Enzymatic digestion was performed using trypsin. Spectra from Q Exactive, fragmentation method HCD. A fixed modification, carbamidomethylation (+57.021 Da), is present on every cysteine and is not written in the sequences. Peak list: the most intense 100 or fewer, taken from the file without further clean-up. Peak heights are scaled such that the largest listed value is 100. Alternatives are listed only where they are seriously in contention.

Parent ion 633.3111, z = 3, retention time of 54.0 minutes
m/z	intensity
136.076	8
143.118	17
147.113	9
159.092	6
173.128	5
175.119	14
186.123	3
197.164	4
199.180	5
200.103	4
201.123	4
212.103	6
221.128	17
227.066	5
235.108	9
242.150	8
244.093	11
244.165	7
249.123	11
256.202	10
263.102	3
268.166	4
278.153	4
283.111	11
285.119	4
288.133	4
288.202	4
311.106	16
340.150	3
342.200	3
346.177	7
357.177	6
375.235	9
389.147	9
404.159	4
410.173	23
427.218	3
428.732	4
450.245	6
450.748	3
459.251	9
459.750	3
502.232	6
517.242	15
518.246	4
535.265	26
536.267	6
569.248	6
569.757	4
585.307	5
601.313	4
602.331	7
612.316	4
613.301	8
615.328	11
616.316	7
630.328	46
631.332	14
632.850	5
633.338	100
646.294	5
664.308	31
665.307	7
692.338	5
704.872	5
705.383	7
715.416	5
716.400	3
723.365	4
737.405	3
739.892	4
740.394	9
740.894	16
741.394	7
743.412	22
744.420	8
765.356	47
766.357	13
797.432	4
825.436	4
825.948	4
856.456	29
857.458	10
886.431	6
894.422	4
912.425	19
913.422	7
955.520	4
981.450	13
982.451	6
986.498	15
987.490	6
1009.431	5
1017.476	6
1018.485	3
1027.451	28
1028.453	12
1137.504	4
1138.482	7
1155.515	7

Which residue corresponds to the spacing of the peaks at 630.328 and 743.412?
Gap of 113.084 observed, consistent with residue mass 113.084 for leucine or isoleucine (L/I).

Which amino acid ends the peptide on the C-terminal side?
Arginine (R)

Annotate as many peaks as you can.
175.119,y1 +R
288.202,y2 +L
375.235,y3 +S
535.265,y4 +C
664.308,y5 +E
765.356,y6 +T
912.425,y7 +F
1027.451,y8 +D
1155.515,y9 +Q
404.159,b3 +KCD
517.242,b4 +L
630.328,b5 +L
743.412,b6 +L
986.498,b8 +QD
646.294,y5-H2O
894.422,y7-H2O
1137.504,y9-H2O
1138.482,y9-NH3
569.248,y9-H2O++
612.316,b5-H2O
613.301,b5-NH3
602.331,a5
715.416,a6
173.128,int(SL-CO)
201.123,int(SL)
221.128,int(FT-CO)
235.108,int(DF-CO)
242.150,int(LQ)
244.093,int(QD)
249.123,int(FT)
263.102,int(DF)
342.200,int(DLL)
357.177,int(LQD)
389.147,int(CDL)
502.232,int(CDLL)
518.246,b4 iso1
536.267,y4 iso1
631.332,b5 iso1
665.307,y5 iso1
744.420,b6 iso1
766.357,y6 iso1
913.422,y7 iso1
1028.453,y8 iso1

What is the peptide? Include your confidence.
KCDLLLQDFTECSLR [99%]

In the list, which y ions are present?
y1, y2, y3, y4, y5, y6, y7, y8 and y9.

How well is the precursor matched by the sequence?
Calculated m/z: 633.3097; error: +2.2 ppm.

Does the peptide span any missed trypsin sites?
1 missed: after K1.

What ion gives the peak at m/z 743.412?
m/z 743.412 is labelled b6, which refers to the first 6 residues (KCDLLL), charge 1+.